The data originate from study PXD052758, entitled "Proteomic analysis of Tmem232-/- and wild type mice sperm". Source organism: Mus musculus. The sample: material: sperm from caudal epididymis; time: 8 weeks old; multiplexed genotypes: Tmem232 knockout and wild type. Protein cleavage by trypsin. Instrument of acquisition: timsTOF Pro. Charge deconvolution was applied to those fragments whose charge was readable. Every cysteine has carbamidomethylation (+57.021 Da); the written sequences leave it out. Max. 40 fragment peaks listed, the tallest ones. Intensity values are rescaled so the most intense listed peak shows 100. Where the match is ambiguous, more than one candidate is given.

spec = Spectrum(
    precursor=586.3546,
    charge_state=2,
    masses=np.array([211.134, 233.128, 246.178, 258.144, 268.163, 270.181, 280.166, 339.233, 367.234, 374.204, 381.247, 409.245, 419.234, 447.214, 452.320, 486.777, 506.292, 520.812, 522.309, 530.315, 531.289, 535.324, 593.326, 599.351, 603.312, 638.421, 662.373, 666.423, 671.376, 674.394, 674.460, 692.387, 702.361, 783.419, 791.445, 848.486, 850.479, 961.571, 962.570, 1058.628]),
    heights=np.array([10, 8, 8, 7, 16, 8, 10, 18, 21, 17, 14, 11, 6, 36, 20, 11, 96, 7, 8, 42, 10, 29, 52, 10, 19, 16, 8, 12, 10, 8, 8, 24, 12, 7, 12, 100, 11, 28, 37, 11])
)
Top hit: LPLGVVSPYVK
ID confidence: 0.99
Modified residues: none; Elemental formula: C57H94N12O14; Theoretical neutral mass: 1170.7012 Da; Mass error: -5.6 ppm; Share of listed intensity explained: 54%; Cleavages seen: 9 of 10; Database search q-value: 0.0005; Taxon: Mus musculus; Measured neutral mass: 1170.695 Da
Fragment annotation: 246.178: y2 | 268.163: int PLG | 270.181: int LGV | 367.234: int PLGV | 381.247: b4 | 409.245: y3 | 506.292: y4 | 520.812: y10-H2O++ | 593.326: y5 | 638.421: a7 | 666.423: b7 | 674.394: y6-H2O | 692.387: y6 | 848.486: y8 | 961.571: y9 | 1058.628: y10